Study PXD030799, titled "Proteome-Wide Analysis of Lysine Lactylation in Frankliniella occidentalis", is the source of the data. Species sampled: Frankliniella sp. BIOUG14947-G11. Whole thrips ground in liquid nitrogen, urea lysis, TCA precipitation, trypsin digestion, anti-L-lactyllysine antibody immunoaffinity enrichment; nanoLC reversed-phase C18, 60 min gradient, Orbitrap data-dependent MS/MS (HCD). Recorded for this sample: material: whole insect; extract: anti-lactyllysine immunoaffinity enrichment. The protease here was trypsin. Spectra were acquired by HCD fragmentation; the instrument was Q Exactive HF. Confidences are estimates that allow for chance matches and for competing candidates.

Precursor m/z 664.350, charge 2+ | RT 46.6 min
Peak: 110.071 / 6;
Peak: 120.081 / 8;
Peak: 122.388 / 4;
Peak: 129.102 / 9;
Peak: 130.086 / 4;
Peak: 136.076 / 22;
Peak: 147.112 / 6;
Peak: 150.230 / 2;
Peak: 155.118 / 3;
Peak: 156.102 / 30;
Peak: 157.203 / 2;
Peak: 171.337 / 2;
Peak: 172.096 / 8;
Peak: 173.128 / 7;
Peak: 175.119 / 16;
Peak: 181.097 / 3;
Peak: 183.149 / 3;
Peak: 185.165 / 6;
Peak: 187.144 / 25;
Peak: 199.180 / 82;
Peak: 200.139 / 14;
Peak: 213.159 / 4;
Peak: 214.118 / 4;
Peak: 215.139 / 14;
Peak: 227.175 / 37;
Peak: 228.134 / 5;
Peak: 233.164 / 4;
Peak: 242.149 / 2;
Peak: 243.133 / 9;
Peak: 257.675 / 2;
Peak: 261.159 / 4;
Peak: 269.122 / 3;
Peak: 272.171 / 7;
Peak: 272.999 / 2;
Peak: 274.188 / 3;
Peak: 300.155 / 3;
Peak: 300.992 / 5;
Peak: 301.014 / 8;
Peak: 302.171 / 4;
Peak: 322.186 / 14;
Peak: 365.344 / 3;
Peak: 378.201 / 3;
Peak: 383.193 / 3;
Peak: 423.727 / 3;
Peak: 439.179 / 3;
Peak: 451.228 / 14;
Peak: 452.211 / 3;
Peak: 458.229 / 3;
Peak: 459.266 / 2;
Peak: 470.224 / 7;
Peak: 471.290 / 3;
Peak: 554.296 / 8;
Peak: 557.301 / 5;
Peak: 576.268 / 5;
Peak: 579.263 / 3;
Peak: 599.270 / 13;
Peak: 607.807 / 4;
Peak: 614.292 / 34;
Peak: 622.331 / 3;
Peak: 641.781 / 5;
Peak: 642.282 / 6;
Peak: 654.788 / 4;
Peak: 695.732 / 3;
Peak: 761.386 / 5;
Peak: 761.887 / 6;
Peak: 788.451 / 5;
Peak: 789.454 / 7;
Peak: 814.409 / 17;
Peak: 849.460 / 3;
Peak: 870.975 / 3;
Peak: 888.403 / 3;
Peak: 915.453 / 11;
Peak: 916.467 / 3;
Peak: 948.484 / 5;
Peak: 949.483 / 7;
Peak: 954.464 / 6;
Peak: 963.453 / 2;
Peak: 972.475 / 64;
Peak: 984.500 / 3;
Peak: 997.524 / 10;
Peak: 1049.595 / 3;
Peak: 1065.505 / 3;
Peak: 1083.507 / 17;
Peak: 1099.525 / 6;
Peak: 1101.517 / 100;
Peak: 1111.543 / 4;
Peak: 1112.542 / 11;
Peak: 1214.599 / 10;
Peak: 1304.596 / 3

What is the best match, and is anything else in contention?
LLEGTK[+72.0211]YEFR [90%]

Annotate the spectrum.
1101.52 = y8; 199.18 = a2; 972.48 = y7; 227.18 = b2; 614.29 = y4; 136.08 = immonium Y; 814.41 = y5; 1083.51 = y8-H2O; 175.12 = y1; 451.23 = y3; 322.19 = y2; 215.14 = LE-CO internal; 915.45 = y6; 1214.60 = y9; 243.13 = LE internal; 120.08 = immonium F; 954.46 = y7-H2O; 302.17 = TK[+72.0211] internal; 607.81 = y9^2+; 458.23 = y6^2+; 300.16 = LEG internal